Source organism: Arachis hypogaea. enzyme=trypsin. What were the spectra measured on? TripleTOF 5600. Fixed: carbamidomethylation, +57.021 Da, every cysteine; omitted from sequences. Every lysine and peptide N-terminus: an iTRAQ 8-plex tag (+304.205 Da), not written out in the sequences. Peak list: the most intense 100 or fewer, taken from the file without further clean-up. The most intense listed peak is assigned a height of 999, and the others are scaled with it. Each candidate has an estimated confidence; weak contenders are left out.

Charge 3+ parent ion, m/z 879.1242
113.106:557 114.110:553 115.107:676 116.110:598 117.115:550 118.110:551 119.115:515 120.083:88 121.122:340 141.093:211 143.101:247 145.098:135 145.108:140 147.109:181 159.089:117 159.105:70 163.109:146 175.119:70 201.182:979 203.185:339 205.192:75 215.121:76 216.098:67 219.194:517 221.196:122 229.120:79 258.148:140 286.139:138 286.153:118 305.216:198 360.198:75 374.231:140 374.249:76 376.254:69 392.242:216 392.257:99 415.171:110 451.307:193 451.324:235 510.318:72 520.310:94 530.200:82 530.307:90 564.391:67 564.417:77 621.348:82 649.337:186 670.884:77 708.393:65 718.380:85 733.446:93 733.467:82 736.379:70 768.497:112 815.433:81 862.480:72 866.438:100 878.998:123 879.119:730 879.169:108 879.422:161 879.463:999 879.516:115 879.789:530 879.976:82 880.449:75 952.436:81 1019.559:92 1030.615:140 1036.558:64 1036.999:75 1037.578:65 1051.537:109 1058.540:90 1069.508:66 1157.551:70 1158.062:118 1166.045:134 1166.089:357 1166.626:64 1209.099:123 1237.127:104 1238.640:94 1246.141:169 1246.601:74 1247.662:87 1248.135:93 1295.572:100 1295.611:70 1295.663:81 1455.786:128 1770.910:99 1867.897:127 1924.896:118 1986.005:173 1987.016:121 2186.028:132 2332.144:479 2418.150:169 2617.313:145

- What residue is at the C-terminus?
  Lysine, written K.

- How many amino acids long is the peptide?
  The peptide has 17 residues.

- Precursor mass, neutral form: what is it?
  2634.351 Da, where the mass equals 3 times (m/z − 1.00728).

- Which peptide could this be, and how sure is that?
  SQESESVEDRETWGFLK
Certainty: 0.99

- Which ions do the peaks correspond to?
  879.119 is precursor+++, 115.107 is reporter, 116.110 is reporter, 113.106 is reporter, 114.110 is reporter, 118.110 is reporter, 117.115 is reporter, 119.115 is reporter, 121.122 is reporter, 451.324 is y1, 392.242 is b1, 649.337 is b3, 1455.786 is y9, 1867.897 is b13, 1924.896 is b14, 159.089 is imm(W), 768.497 is y4, 1051.537 is b7, 1295.572 is b9, 1770.910 is y12, 520.310 is b2, 1058.540 is y15++, 718.380 is b4-H2O, 621.348 is a3, 952.436 is b6, 670.884 is y8++, 736.379 is b4, 564.391 is y2